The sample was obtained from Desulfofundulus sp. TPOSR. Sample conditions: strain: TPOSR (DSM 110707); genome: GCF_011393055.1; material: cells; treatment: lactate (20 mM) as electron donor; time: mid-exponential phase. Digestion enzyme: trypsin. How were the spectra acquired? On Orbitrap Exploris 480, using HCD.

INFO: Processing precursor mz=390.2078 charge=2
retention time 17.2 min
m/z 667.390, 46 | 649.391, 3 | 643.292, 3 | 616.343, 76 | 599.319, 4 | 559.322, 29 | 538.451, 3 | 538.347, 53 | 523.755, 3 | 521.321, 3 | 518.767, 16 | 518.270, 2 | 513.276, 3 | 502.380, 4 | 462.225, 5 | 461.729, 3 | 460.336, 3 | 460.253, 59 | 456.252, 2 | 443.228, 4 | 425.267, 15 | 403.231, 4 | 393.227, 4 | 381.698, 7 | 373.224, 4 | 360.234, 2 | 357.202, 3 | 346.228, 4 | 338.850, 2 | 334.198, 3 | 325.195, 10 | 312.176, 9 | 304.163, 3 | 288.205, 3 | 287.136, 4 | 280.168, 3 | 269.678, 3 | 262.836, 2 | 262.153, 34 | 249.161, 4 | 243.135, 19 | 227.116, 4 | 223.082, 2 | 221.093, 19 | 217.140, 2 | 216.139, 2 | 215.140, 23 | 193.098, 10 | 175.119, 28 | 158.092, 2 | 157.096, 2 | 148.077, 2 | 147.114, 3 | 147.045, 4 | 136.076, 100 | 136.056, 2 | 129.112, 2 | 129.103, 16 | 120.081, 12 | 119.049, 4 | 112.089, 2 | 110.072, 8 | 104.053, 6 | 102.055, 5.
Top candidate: YGVGVER
Chance of being right: 99%
Competing matches: none
Calculated mass: 778.3974 Da; Mass error: +4.7 ppm; Bond coverage: 6 of 6; Precursor neutral mass: 778.401 Da; Cleavage: one end was not made by the enzyme; Order taken from the database: none
Annotated peaks: {"175.119": "y1", "304.163": "y2", "403.231": "y3", "460.253": "y4", "559.322": "y5", "280.168": "y5++", "616.343": "y6", "221.093": "b2", "158.092": "y1-NH3", "287.136": "y2-NH3", "443.228": "y4-NH3", "599.319": "y6-NH3", "193.098": "a2", "381.698": "parent-NH3++", "129.103": "GV-CO internal", "157.096": "GV internal", "102.055": "E immonium", "112.089": "R-NH3 immonium", "129.112": "R immonium", "136.076": "Y immonium"}